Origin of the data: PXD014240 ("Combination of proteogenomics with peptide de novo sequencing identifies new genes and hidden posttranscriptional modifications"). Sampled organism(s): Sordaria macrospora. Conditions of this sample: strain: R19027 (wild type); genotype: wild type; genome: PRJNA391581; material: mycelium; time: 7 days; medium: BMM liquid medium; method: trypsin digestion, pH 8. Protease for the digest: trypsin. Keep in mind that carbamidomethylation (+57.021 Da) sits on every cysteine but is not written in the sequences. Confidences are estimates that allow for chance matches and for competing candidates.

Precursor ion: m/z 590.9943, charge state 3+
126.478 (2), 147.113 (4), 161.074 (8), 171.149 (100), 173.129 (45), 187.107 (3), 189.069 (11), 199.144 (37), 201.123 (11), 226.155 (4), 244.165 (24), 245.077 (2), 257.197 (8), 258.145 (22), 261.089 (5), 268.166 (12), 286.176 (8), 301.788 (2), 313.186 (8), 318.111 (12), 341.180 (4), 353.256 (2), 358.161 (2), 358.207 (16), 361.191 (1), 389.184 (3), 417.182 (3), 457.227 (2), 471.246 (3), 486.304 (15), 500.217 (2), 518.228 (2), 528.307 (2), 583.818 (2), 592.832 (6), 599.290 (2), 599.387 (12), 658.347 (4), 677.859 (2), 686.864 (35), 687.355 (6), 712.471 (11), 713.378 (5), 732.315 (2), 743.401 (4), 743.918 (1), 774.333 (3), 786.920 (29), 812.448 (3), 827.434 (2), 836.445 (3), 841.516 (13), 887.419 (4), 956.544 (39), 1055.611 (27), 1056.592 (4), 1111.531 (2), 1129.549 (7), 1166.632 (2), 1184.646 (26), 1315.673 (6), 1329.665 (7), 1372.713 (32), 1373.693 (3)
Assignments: y1 (147.113); int(GM-CO) (161.074); a2 (171.149); int(SI-CO) (173.129); int(VS) (187.107); int(GM) (189.069); b2 (199.144); int(SI) (201.123); y2-H2O (226.155); y2 (244.165); int(DE) (245.077); int(SIG) (258.145); int(ME) (261.089); b3-H2O (268.166); b3 (286.176); int(GME) (318.111); y3-NH3 (341.180); int(DEL) (358.161); y3 (358.207); int(SIGM) (389.184); int(GMEV) (417.182); int(VDEL) (457.227); int(DELL) (471.246); y4 (486.304); y9^2 (528.307); y10-H2O^2 (583.818); y10^2 (592.832); y5 (599.387); y11^2 (658.347); y12-H2O^2 (677.859); y12^2 (686.864); y6 (712.471); y13^2 (743.401); y14^2 (786.920); y15^2 (836.445); y7 (841.516); y8 (956.544); y9 (1055.611); y10-H2O (1166.632); y10 (1184.646); y12 (1372.713)
ID: VVSIGMEVDELLKNPK - 99%
Mods: none; Molecular formula: C78H135N19O25S; Bond coverage: 15 of 15; Species: Sordaria macrospora; Order taken from the database: none